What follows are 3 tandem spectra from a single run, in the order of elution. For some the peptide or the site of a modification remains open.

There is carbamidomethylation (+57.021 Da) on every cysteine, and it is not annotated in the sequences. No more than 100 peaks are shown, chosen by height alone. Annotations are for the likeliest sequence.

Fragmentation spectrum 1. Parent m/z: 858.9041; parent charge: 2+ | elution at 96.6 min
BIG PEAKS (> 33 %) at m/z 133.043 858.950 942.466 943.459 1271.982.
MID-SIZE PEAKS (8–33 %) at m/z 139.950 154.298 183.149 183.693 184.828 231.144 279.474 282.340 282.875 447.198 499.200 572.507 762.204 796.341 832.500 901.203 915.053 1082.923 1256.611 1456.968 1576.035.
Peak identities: no assignments
Peptide matches: no peptide assigned

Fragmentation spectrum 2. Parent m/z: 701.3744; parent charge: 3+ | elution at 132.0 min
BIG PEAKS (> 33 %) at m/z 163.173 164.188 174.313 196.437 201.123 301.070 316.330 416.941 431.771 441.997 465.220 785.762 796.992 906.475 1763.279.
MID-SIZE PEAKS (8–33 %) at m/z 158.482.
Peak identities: 906.48 [y8]; 201.12 [b2]
Peptide matches:
- TVSLNLSTRSHELTSNSKK (prob. 0.35)

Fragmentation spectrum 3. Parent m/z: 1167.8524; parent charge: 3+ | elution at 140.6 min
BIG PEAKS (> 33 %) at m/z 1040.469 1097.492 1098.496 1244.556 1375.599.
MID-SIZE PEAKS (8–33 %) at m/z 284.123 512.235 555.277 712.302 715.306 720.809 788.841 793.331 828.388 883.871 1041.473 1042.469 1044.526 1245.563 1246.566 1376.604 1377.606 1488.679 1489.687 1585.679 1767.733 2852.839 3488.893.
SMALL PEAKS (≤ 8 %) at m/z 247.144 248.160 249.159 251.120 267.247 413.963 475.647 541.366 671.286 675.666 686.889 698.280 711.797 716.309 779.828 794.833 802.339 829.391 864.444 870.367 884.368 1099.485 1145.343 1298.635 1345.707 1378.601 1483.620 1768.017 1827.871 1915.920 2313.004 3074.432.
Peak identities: no assignments
Peptide matches: unknown

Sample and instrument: The sample was prepared from Sparus aurata. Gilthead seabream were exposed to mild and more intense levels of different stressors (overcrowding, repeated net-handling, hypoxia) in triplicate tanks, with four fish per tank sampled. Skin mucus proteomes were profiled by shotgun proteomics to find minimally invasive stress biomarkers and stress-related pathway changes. Sample details: material: skin mucus; treatment: hypoxia. The proteins underwent trypsin digestion. MS/MS acquired on Q Exactive.